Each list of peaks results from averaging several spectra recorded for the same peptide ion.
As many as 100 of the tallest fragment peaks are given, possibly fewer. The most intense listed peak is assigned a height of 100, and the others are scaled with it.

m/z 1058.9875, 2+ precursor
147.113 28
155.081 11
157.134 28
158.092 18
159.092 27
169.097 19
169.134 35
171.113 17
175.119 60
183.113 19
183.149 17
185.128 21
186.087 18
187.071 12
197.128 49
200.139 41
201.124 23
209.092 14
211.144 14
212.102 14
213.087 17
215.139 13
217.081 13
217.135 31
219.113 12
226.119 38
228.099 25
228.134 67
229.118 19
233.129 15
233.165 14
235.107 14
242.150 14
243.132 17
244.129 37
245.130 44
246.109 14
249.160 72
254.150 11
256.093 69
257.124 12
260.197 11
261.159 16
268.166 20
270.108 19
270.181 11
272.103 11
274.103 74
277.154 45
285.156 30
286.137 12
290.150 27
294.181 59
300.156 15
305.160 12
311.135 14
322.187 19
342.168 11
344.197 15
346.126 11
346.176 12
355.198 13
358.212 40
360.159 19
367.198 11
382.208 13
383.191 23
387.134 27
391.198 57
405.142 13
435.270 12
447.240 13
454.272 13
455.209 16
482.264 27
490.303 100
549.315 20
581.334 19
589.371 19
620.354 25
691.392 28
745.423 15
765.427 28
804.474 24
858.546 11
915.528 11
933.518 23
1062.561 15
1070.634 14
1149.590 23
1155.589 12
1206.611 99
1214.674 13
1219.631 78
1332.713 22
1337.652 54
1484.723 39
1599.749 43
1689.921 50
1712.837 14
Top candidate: DGTMLDFMGSEELAANIFR
Assignment confidence: very high
Not ruled out: nothing close
Molecular formula: C91H141N23O31S2
Theoretical neutral mass: 2115.9605 Da
Residues the ladder does not order: D1-T3
What each peak is: {"158.09": "y1-NH3", "175.12": "y1", "246.11": "a3", "256.09": "b3-H2O", "257.12": "int. AAN", "274.10": "b3", "305.16": "y2-NH3", "322.19": "y2", "346.13": "int. SEE", "346.18": "int. TML", "360.16": "int. MLD", "387.13": "b4-H2O", "405.14": "b4", "435.27": "y3", "549.32": "y4", "620.35": "y5", "691.39": "y6", "804.47": "y7", "933.52": "y8", "1062.56": "y9", "1149.59": "y10", "1206.61": "y11", "1337.65": "y12", "1484.72": "y13", "1599.75": "y14", "1712.84": "y15"}

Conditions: The sample was sourced from Escherichia coli. Which fragmentation method? HCD.